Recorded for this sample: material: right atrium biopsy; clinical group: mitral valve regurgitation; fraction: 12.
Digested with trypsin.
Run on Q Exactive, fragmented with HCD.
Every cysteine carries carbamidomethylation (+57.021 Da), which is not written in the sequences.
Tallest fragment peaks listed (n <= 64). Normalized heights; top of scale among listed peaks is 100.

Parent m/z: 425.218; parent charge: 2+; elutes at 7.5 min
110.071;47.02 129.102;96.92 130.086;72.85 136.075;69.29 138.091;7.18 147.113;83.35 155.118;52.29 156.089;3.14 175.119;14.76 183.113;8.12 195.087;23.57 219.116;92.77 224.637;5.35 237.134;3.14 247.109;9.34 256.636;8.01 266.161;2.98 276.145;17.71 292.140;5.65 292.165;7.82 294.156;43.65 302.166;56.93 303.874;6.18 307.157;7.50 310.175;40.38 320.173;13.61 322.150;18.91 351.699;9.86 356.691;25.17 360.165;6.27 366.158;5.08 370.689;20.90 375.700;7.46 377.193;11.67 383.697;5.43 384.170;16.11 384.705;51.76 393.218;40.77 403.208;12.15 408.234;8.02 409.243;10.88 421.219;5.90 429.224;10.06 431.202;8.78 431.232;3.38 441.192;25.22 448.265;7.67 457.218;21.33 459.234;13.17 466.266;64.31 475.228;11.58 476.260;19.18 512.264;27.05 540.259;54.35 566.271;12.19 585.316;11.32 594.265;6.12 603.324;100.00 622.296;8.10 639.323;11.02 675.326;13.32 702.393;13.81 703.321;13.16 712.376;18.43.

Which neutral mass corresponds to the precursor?
In daltons, 848.421, from (m/z − 1.00728) × 2.

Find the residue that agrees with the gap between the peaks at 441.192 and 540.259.
It works out to 99.067, which fits valine (V) (residue mass 99.068).

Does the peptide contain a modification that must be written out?
Yes. Present: oxidation on M1.

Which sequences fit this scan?
M(+15.99)VHGVYK (99%)

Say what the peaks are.
ion	m/z
y1	147.113
y2	310.175
y3	409.243
y4	466.266
y5	603.324
y5²⁺	302.166
y6	702.393
y6²⁺	351.699
b2	247.109
b3	384.170
b4	441.192
b5	540.259
b6	703.321
y1-H2O	129.102
y1-NH3	130.086
y2-H2O	292.165
b2-CH4SO	183.113
b3-CH4SO	320.173
b3-H2O	366.158
b4-CH4SO	377.193
b5-CH4SO	476.260
b6-CH4SO	639.323
a2	219.116
a5	512.264
a6	675.326
p-CH4SO²⁺	393.218
internal HG	195.087
internal VH	237.134
internal VHG	294.156
internal HGVY	457.218
immonium H	110.071
immonium Y	136.075